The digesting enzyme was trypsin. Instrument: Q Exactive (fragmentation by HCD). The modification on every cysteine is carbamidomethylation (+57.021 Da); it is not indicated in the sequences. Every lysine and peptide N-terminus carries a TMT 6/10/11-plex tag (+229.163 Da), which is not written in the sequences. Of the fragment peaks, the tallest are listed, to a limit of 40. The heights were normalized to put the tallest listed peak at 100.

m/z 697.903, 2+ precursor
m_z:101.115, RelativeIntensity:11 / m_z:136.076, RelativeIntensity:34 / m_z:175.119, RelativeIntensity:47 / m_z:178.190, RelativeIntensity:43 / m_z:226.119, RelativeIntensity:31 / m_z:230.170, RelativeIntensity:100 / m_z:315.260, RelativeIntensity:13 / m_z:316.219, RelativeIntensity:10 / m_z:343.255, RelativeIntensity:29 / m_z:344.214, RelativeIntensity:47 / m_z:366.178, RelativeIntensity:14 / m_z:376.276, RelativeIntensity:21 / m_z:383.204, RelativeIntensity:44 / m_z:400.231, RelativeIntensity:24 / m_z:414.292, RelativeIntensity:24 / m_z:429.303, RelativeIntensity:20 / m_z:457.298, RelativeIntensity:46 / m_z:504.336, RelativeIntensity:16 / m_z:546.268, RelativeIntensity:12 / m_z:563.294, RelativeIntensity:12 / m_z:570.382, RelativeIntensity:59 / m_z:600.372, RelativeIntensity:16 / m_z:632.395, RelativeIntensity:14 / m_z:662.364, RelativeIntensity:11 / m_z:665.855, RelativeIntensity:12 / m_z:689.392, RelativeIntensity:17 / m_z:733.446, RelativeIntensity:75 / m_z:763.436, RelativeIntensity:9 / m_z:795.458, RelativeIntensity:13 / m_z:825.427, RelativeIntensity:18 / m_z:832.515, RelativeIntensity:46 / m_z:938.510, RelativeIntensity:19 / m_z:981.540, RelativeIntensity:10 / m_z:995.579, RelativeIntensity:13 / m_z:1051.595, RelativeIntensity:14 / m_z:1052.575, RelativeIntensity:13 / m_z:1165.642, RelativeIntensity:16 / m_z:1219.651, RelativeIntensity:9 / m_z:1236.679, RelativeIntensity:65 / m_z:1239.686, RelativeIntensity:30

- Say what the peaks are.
  175.119,y1
400.231,y3
563.294,y4
662.364,y5
825.427,y6
938.510,y7
1051.595,y8
344.214,b1
457.298,b2
570.382,b3
733.446,b4
832.515,b5
995.579,b6
383.204,y3-NH3
546.268,y4-NH3
316.219,a1
429.303,a2
689.392,parent-NH3++
226.119,int. PQ
136.076,imm Y
230.170,tag ion

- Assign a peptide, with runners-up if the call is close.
  - NLLYVYPQR | firm

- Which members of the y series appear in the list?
  y1, y3, y4, y5, y6, y7 and y8.

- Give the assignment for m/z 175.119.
  The peak at m/z 175.119 belongs to y1, i.e. the last residue (R), charge 1+.

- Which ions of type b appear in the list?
  b1, b2, b3, b4, b5 and b6.